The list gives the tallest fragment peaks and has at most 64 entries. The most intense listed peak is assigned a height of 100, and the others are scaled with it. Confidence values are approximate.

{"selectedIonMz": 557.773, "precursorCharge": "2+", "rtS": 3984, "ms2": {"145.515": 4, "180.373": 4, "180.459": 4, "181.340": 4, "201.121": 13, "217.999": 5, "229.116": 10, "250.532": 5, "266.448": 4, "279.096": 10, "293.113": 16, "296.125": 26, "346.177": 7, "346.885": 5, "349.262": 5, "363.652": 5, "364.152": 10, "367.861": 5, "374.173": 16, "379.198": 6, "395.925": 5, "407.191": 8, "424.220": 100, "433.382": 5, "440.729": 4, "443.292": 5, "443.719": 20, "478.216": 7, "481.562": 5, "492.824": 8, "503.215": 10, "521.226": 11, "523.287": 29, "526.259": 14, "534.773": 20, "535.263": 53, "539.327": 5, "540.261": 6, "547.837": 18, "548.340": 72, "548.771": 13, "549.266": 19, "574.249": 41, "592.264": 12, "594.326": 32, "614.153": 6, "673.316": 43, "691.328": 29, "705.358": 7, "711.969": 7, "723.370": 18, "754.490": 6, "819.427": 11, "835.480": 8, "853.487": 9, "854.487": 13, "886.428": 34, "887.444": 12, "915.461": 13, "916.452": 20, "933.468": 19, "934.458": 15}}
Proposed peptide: EVYEAVKNY, very strong, 99%
Intensity explained: 60% | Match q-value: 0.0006 | From protein: Protein polybromo-1 (PBRM1, Q86U86) | Protein's organism: Homo sapiens | Precursor neutral mass: 1113.531 Da | Order not shown by the fragments: E1-V2
Peak assignments:
201.121	a2
229.116	b2
279.096	y2-NH3
293.113	internal-YE
296.125	y2
364.152	internal-YEA
374.173	b3-H2O
407.191	y3-NH3
424.220	y3
443.719	y7 2+
503.215	b4-H2O
521.226	b4
523.287	y4
548.771	precursor-H2O 2+
549.266	precursor-NH3 2+
574.249	b5-H2O
592.264	b5
594.326	y5
673.316	b6-H2O
691.328	b6
705.358	y6-H2O
723.370	y6
819.427	b7
886.428	y7
915.461	b8-H2O
933.468	b8

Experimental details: The sample derives from Homo sapiens. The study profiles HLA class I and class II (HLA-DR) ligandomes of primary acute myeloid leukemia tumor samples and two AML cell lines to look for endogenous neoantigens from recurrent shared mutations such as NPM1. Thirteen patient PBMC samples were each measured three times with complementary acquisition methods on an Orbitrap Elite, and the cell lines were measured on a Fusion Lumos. Sample details: material: peripheral blood mononuclear cells; clinical group: acute myeloid leukemia; extract: HLA-bound peptides (immunoprecipitation). Which protease was used? None; the peptides were measured undigested. Fragmentation technique: CID.